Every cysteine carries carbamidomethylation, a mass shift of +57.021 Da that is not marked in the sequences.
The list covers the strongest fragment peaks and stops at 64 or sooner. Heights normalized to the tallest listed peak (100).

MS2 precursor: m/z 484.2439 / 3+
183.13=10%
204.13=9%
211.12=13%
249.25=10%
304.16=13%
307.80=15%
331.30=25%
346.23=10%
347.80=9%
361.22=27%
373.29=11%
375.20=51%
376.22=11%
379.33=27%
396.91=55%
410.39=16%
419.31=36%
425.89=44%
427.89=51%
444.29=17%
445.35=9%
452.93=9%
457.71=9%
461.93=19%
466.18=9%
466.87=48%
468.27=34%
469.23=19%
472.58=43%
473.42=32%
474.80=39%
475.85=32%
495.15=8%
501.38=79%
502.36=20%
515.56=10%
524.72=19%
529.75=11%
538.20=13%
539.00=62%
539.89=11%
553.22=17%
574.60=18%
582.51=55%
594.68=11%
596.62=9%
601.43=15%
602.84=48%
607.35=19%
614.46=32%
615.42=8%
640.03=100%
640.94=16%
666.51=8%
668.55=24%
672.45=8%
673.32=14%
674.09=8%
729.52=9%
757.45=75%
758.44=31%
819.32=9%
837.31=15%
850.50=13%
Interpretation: DGDDRYDLGLAIK
Probability correct: 0.99
Runners-up: n/a
Modified residues: none | Molecular formula: C62H99N17O23 | Theoretical neutral mass: 1449.7100 Da | Organism: Chlamydomonas reinhardtii | Neutral mass: 1449.710 Da
Explained peaks: y11²⁺ (640.03); y5 (501.38); y10²⁺ (582.51); b7²⁺ (419.31); y6 (614.46); y3 (331.30); y12²⁺ (668.55); y5 13C (502.36); y4 (444.29); y6²⁺ (307.80); b7 (837.31); y7 (729.52); b11²⁺ (596.62); y6 13C (615.42)

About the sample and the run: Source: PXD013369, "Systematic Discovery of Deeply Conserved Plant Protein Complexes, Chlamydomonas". Taxon: Chlamydomonas reinhardtii. Recorded for this sample: run type: fraction series; strain: UTEX 2337 (cell wall-less); material: whole cells; extract: nuclear extract (CelLytic PN kit); method: size exclusion fractionation (BioSep-SEC-s4000), Orbitrap Fusion; fraction: 27. Proteolytic enzyme: trypsin. Fragment masses are of low resolution, good to about 0.5 m/z.